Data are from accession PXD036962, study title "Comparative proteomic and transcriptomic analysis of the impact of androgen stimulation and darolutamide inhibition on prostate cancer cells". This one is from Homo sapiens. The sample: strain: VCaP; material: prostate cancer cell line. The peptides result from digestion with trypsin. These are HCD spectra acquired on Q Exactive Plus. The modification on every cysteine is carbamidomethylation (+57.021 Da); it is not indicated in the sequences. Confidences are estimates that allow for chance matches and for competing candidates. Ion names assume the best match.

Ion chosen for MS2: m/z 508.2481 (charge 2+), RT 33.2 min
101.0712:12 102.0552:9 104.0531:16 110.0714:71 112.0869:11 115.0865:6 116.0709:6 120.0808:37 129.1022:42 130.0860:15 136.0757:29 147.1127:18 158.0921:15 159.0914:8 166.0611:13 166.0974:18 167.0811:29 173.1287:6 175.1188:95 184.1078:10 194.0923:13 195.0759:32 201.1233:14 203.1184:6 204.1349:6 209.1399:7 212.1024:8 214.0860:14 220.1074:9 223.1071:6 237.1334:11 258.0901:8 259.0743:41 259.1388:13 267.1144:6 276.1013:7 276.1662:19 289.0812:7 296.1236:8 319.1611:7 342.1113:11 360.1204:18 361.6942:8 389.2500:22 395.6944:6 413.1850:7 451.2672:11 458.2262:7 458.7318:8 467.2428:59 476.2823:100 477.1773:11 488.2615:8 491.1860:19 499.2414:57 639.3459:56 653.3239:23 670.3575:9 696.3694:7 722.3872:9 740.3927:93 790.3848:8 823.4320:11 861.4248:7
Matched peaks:
mz,ion
175.1188,y1 +R
276.1662,y2 +T
389.2500,y3 +L
476.2823,y4 +S
639.3459,y5 +Y
740.3927,y6 +T
276.1013,b2 +QM(ox)
158.0921,y1-NH3
259.1388,y2-NH3
722.3872,y6-H2O
361.6942,y6-H2O++
823.4320,y7-CH4SO
212.1024,b2-CH4SO
258.0901,b2-H2O
259.0743,b2-NH3
360.1204,b3-NH3
101.0712,a1
499.2414,p-H2O++
173.1287,int SL-CO
201.1233,int SL
104.0531,Imm-M
112.0869,Imm-R-NH3
136.0757,Imm-Y
Rank 1: QM(ox)TYSLTR
Posterior probability: 99%
Modified residues: oxidation on M2
Formula: C42H70N12O15S
Matched intensity: 52%
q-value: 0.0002
Organism: Homo sapiens
Stretches of unproven order: Q1-M2